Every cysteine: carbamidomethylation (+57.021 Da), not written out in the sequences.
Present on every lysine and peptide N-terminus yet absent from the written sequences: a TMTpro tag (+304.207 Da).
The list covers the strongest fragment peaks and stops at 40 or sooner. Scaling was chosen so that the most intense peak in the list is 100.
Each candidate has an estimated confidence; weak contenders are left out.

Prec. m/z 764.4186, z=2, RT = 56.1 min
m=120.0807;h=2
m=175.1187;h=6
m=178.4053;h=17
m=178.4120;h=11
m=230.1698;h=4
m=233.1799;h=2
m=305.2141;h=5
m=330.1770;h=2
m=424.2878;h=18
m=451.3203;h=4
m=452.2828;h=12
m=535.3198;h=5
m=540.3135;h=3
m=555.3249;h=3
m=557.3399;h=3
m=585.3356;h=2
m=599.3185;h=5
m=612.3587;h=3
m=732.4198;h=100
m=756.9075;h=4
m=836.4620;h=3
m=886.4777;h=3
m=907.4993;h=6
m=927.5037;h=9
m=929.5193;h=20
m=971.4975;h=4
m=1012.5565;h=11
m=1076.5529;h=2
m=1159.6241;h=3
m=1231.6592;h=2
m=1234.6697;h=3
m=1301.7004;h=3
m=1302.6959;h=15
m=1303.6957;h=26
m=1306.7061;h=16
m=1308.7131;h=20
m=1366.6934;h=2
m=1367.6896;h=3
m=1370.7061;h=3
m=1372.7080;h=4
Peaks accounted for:
y1 +R	175.1187
y5	557.3399
y9	929.5193
y10 +M[+15.9949]	1076.5529
b1 +F	452.2828
b2 +M[+15.9949]	599.3185
b6	971.4975
y3-17	330.1770
y5-17	540.3135
y10-64	1012.5565
b2-64	535.3198
b5-64	836.4620
b6-64	907.4993
a1	424.2878
p-64^2+	732.4198
immonium F	120.0807
tag ion	305.2141
Peptide candidates:
* FM[+15.9949]PGFAPLTAR (prob. 0.65)
Observed mass: 1526.823 Da

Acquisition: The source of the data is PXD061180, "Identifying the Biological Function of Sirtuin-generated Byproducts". This one is from Homo sapiens. Experimental condition: strain: HCT116; material: cell lysate; extract: soluble fraction after 48-58 °C heat gradient; multiplexed treatments: water control, O-acetyl-ADP-ribose, ADP-ribose, nicotinamide, NAD, AMP (1 mM each). Proteins were subjected to digestion with trypsin. The measurements used Orbitrap Fusion Lumos as the mass spectrometer and HCD for fragmentation.